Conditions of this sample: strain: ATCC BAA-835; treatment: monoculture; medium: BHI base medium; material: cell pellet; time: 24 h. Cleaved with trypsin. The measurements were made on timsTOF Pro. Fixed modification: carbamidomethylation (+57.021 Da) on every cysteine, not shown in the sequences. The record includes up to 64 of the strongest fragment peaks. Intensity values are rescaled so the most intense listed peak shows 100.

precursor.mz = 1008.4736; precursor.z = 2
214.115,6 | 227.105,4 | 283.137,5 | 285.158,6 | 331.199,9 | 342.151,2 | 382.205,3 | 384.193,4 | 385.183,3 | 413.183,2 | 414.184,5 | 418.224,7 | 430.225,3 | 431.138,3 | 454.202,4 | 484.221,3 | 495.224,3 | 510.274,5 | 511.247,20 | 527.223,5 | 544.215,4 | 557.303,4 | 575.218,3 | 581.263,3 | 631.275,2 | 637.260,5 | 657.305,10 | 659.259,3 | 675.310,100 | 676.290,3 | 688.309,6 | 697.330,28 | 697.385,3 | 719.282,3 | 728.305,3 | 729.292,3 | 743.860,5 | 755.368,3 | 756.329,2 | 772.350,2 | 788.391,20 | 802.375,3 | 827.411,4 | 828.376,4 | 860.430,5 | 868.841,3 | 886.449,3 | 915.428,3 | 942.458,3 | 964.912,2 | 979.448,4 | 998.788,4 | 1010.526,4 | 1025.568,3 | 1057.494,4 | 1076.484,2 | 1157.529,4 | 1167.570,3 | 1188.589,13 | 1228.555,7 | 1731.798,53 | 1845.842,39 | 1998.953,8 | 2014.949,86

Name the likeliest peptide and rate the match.
AVNPEWMIDTALPCSPSK - probable

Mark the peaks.
285.158 [b3], 331.199 [y3], 382.205 [b4], 413.183 [PEW internal], 418.224 [y4], 511.247 [b5], 527.223 [NPEW internal], 657.305 [y6-H2O], 675.310 [y6], 697.330 [b6], 788.391 [y7], 828.376 [b7], 942.458 [y9-H2O], 1057.494 [y10-H2O], 1157.529 [b10], 1188.589 [y11], 1228.555 [b11], 1731.798 [y15], 1845.842 [y16]

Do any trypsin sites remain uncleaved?
None.